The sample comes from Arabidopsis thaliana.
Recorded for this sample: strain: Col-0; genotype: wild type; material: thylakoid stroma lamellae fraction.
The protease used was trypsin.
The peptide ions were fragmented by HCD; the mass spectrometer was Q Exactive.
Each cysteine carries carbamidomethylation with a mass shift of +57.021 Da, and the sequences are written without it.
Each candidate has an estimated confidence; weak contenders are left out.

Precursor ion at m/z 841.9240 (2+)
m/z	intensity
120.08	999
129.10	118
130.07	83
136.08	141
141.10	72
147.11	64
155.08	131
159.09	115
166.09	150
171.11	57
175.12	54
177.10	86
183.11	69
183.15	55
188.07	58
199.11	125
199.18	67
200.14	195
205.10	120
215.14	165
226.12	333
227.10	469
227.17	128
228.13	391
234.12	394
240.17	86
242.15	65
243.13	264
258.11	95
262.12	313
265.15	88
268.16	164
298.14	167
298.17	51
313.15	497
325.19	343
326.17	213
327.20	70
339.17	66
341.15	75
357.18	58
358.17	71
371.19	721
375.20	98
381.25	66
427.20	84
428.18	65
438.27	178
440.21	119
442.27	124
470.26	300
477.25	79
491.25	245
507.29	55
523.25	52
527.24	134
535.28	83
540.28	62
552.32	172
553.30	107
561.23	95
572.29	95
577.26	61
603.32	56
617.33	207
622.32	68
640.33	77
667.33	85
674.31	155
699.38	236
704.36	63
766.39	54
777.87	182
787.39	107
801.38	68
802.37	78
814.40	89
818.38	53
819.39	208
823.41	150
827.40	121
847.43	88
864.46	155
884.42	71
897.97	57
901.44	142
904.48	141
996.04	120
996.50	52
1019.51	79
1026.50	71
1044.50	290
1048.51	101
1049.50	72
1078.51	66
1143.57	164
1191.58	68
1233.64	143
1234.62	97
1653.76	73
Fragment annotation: 120.08 is F immonium; 371.19 is b3; 313.15 is y2; 325.19 is int. PQV; 470.26 is b4; 1044.50 is b9; 243.13 is b2; 699.38 is int. PQVLNF; 819.39 is b7; 617.33 is b5; 438.27 is int. PQVL; 552.32 is int. PQVLN; 215.14 is a2; 1143.57 is b10; 864.46 is y7; 166.09 is y1; 440.21 is int. DPQV; 1048.51 is y9-H2O; 375.20 is int. QVF; 847.43 is y7-NH3; 427.20 is y3; 341.15 is int. DPQ; 1049.50 is y9-NH3; 327.20 is int. VLN; 801.38 is b7-H2O; 622.32 is y5-NH3; 339.17 is int. EQV-H2O; 704.36 is b6; 540.28 is y4; 357.18 is int. EQV; 523.25 is y4-NH3
Best candidate: LEQVFSDPQVLNFF (0.99)
Mods: none
Molecular formula: C80H115N17O23
Explained intensity: 43%
Backbone bonds with an ion: 11 of 13
From protein: ATP synthase subunit delta, chloroplastic (ATPD, Q9SSS9)
Cleavage: one end was not made by the enzyme